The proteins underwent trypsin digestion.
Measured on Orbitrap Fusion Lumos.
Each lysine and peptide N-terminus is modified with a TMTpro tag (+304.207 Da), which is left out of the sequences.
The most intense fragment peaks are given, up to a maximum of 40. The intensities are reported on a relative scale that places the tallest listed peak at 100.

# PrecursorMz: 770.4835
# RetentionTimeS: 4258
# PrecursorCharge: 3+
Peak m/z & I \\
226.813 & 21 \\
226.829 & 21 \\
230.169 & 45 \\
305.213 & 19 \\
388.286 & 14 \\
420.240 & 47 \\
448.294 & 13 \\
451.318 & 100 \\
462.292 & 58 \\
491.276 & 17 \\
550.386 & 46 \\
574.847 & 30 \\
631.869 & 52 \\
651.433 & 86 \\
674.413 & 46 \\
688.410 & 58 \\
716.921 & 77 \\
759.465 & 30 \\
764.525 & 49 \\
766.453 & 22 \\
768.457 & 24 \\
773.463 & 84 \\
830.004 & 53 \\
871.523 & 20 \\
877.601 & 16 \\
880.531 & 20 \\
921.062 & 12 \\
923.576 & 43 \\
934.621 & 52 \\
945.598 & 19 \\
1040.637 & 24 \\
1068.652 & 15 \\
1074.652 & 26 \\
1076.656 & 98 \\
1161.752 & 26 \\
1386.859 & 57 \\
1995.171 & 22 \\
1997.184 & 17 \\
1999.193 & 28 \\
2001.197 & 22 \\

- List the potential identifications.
  DAKPQGGIGLLTVK
How sure: very strong

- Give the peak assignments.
  y1 +K (451.318) | y2 +V (550.386) | y3 +T (651.433) | y5 +LL (877.601) | y6 +G (934.621) | y9 +GGI (1161.752) | y11 +PQ (1386.859) | y13++ +AK (945.598) | b1 +D (420.240) | b2 +A (491.276) | b3 +K (923.576) | b3++ (462.292) | b5++ +PQ (574.847) | b7++ +GG (631.869) | b8++ +I (688.410) | b9++ +G (716.921) | b10++ +L (773.463) | b11++ +L (830.004) | b12++ +T (880.531) | b12-H2O++ (871.523) | b13-H2O++ (921.062) | whole tag (305.213)

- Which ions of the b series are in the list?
  b1, b2, b3, b5, b7, b8, b9, b10, b11 and b12.

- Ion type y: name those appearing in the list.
  y1, y2, y3, y5, y6, y9, y11 and y13.